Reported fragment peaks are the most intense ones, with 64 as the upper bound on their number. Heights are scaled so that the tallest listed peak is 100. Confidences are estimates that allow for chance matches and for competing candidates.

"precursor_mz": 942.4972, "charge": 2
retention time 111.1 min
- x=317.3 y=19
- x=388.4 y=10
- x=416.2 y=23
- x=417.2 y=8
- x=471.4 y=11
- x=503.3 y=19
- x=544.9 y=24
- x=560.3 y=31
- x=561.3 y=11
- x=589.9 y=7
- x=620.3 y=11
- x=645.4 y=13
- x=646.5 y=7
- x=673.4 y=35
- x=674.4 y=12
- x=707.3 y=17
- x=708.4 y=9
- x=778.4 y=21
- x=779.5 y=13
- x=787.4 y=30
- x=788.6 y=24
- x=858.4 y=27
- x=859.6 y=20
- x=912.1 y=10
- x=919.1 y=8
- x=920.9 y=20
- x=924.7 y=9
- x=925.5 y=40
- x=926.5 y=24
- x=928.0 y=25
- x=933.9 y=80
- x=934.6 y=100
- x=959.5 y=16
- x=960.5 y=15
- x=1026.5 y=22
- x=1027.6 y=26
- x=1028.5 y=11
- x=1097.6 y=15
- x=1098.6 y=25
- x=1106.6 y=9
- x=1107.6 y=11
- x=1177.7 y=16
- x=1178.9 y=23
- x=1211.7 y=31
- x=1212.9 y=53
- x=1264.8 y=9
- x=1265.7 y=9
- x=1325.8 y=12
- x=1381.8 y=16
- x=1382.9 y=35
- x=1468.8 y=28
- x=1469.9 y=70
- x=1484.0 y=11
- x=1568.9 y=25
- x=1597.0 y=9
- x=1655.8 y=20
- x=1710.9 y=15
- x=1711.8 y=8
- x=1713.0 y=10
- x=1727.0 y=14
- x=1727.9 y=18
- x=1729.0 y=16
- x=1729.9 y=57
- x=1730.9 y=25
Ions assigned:
| m/z | ion |
|---|---|
| 620.3 | y(5)+ |
| 707.3 | y(6)+ +S |
| 778.4 | y(7)+ +A |
| 925.5 | y(8)+ +F |
| 1026.5 | y(9)+ +T |
| 1097.6 | y(10)+ +A |
| 1211.7 | y(11)+ +N |
| 1381.8 | y(13)+ +GL |
| 1468.8 | y(14)+ +S |
| 317.3 | b(1)+ +[+229.1629]-S |
| 416.2 | b(2)+ +V |
| 503.3 | b(3)+ +S |
| 560.3 | b(4)+ +G |
| 673.4 | b(5)+ +L |
| 787.4 | b(6)+ +N |
| 858.4 | b(7)+ +A |
| 959.5 | b(8)+ +T |
| 1106.6 | b(9)+ +F |
| 1177.7 | b(10)+ +A |
| 1264.8 | b(11)+ +S |
| 388.4 | a(2)+ |
| 645.4 | a(5)+ |
| 933.9 | precursor-H2O++ |
| 417.2 | b(2)+ isotope |
| 561.3 | b(4)+ isotope |
| 674.4 | b(5)+ isotope |
| 708.4 | y(6)+ isotope |
| 779.5 | y(7)+ isotope |
| 926.5 | y(8)+ isotope |
Candidate: [+229.1629]-SVSGLNATFASSMINR
Chance of being right: 99%
Competing matches: none close
Calculated mass: 1882.9774 Da | Error: +1.3 ppm | Bond coverage: 11 of 15 | Protein: Acetyl-CoA synthetase (PAPYR_1269, A0ABQ8UX06) | Organism: Paratrimastix pyriformis

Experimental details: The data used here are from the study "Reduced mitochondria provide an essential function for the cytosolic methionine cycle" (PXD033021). In terms of species, the sample is from Paratrimastix pyriformis. Recorded for this sample: material: cells; tmt channels: differential centrifugation subcellular fractions (LOPIT). Digestion: trypsin. The fragmentation method was CID, and the measurements were made on Orbitrap Fusion. Fragment tolerance: 0.5 m/z.